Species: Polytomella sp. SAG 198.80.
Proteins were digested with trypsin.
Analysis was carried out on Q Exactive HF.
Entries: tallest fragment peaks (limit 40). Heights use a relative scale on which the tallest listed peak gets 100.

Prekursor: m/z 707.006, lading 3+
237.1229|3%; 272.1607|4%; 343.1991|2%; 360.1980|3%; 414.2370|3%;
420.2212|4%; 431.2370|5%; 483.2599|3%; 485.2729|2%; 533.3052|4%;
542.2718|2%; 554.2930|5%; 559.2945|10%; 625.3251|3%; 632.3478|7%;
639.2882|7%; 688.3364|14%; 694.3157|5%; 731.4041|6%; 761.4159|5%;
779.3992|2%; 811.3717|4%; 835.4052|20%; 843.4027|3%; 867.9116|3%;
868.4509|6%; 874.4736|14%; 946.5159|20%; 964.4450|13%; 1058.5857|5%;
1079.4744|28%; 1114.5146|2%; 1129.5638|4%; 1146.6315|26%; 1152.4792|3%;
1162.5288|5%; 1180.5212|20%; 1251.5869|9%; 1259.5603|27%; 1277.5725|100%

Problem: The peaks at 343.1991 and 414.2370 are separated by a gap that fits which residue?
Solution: The gap amounts to 71.0379; the matching residue is alanine (A) at residue mass 71.0371.

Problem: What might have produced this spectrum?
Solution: SALAAASAAQPTDEFEQAANR (almost certain, 99%)

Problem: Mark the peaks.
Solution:
- 360.1980: y3
- 431.2370: y4
- 559.2945: y5
- 688.3364: y6
- 835.4052: y7
- 964.4450: y8
- 1079.4744: y9
- 1180.5212: y10
- 1277.5725: y11
- 639.2882: y11^2
- 272.1607: b3
- 343.1991: b4
- 414.2370: b5
- 485.2729: b6
- 542.2718: y5-NH3
- 1259.5603: y11-H2O
- 694.3157: y12-H2O^2
- 554.2930: b7-H2O
- 625.3251: b8-H2O

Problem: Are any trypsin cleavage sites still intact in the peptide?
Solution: It has none.

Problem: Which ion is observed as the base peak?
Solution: mz=1277.5725; ion=y11; description=the last 11 residues (PTDEFEQAANR), charge 1+

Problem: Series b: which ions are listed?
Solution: b3, b4, b5 and b6.